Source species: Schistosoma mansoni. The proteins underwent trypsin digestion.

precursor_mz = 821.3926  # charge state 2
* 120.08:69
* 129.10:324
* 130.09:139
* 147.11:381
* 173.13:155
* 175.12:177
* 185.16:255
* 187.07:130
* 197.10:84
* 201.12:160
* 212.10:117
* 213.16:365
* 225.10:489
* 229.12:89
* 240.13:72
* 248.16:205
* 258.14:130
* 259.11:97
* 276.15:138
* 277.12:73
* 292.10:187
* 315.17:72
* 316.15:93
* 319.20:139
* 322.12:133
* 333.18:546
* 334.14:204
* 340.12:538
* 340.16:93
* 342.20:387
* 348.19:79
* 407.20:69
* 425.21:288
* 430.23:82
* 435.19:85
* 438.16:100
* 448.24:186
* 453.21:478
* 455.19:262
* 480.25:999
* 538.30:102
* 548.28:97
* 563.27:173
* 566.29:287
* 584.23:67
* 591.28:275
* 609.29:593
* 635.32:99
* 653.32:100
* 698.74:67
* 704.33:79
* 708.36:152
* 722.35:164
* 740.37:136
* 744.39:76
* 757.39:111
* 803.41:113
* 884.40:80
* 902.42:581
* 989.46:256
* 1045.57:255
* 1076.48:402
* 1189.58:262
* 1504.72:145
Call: HSDILSSPNQDEATK
Assignment confidence: 99%
Elemental formula: C67H108N20O28
Mass error: +3.9 ppm
Cleavages seen: 12 of 14
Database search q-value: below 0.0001
Observed mass: 1640.771 Da
Stretches of unproven order: P8-Q10
Annotated peaks: [(902.42, "y8"), (340.12, "b3"), (225.10, "b2"), (453.21, "b4"), (1076.48, "y10"), (342.20, "int DIL"), (147.11, "y1"), (129.10, "y1-H2O"), (425.21, "a4"), (566.29, "b5"), (455.19, "int PNQD"), (1189.58, "y11"), (989.46, "y9"), (248.16, "y2"), (448.24, "y4"), (563.27, "y5"), (722.35, "b7-H2O"), (201.12, "int LS"), (173.13, "int LS-CO"), (1504.72, "y14"), (130.09, "y1-NH3"), (319.20, "y3"), (322.12, "b3-H2O"), (212.10, "int PN"), (538.30, "a5"), (653.32, "b6"), (635.32, "b6-H2O"), (548.28, "b5-H2O"), (340.16, "int PNQ"), (316.15, "int SDI"), (229.12, "int DI"), (435.19, "b4-H2O"), (197.10, "a2"), (430.23, "y4-H2O"), (884.40, "y8-H2O"), (584.23, "int PNQDE")]